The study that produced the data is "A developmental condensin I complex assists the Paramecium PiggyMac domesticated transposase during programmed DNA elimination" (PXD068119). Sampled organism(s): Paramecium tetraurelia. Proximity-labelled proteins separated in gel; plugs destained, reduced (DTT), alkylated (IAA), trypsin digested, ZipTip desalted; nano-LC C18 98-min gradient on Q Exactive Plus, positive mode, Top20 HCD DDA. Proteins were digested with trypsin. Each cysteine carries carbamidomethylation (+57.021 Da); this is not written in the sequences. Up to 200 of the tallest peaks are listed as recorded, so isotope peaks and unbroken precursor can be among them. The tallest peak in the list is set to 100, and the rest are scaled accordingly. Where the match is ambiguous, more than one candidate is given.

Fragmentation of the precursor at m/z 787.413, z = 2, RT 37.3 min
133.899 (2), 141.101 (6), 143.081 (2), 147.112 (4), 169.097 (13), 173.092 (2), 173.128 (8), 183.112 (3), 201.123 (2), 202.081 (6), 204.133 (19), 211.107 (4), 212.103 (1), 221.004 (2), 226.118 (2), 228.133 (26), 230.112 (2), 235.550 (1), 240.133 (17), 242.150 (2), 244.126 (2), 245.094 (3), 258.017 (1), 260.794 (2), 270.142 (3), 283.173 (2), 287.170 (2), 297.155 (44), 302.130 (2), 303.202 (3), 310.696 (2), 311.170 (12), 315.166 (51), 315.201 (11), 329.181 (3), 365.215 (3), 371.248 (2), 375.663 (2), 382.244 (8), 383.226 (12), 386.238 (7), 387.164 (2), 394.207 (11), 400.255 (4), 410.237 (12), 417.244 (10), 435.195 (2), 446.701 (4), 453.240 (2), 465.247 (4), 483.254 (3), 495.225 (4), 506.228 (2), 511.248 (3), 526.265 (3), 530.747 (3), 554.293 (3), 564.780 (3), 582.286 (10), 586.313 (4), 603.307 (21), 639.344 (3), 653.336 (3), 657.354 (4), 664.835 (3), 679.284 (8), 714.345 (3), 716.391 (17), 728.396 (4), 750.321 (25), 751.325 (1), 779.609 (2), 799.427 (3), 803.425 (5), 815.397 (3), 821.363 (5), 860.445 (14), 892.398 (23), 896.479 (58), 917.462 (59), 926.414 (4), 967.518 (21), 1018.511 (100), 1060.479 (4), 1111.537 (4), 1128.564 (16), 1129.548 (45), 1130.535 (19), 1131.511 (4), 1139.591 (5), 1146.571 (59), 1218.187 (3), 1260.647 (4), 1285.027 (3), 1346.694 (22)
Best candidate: LNSIQTGGSLGENVGK, probability 0.99
PTMs: none | Monoisotopic mass: 1572.8107 Da | Measured neutral mass: 1572.811 Da | Stretches of unproven order: L1-N2, G11-E12
Fragment annotation: y11 = 1018.51; y12 = 1146.57; y10 = 917.46; b3 = 315.17; y12-NH3 = 1129.55; b3-H2O = 297.16; b2 = 228.13; y14 = 1346.69; y6 = 603.31; y2 = 204.13; y7 = 716.39; y12-H2O = 1128.56; y9 = 860.45; b4-H2O = 410.24; internal SIQ-H2O = 311.17; y4 = 417.24; internal SI-CO = 173.13; internal NS = 202.08; y8 = 803.43; b6 = 657.35; b2-NH3 = 211.11; y1 = 147.11; y3 = 303.20; internal SI-H2O = 183.11; y12-H2O++ = 564.78; b6-H2O = 639.34; internal SIQ = 329.18; y14-H2O++ = 664.84; internal SI = 201.12; internal IQ = 242.15; a3 = 287.17; internal QT = 230.11; internal QT-H2O = 212.10